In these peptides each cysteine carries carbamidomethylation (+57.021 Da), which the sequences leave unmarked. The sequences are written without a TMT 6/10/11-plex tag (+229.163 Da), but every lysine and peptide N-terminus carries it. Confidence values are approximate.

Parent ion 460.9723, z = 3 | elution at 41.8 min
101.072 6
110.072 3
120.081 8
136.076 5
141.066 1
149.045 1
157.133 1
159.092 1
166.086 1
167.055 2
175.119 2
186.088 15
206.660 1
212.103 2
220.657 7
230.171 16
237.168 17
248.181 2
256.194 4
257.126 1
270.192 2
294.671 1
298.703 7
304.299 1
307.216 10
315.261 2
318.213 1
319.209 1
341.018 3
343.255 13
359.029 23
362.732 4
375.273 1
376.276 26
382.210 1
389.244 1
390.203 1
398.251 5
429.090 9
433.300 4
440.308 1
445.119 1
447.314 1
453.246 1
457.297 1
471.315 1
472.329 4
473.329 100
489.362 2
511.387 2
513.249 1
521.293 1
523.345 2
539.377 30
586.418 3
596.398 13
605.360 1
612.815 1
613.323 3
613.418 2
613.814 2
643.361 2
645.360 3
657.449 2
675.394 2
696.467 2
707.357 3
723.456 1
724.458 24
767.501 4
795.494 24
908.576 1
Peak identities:
  473.329 y2
  539.377 b3
  376.276 y1
  724.458 b5
  795.494 b6
  237.168 y2++
  230.171 intact tag
  186.088 int GQ
  596.398 b4
  343.255 b1
  101.072 imm Q
  767.501 a6
  586.418 y3
  696.467 a5
  315.261 a1
  511.387 a3
  657.449 y4
  908.576 b7
  440.308 b2
  453.246 int PVGQA
  257.126 int GQA
  382.210 int PVGQ
Possible sequences:
1) LPVGQALPK, probability 0.99
Elemental formula: C59[13C]8H115N13[15N]2O15
Intensity explained: 67%
Backbone bonds with an ion: 8 of 8
Protein match: Agrin (Agrn, P25304)
Protein's organism: Rattus norvegicus

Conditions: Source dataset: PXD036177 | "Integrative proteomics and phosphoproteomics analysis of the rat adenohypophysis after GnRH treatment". The material is from Rattus norvegicus. Recorded for this sample: material: adenohypophysis; multiplexed conditions: negative control and GnRH (gonadorelin) treated. Proteolytic enzyme: trypsin. Instrument = Q Exactive HF; fragmentation = HCD.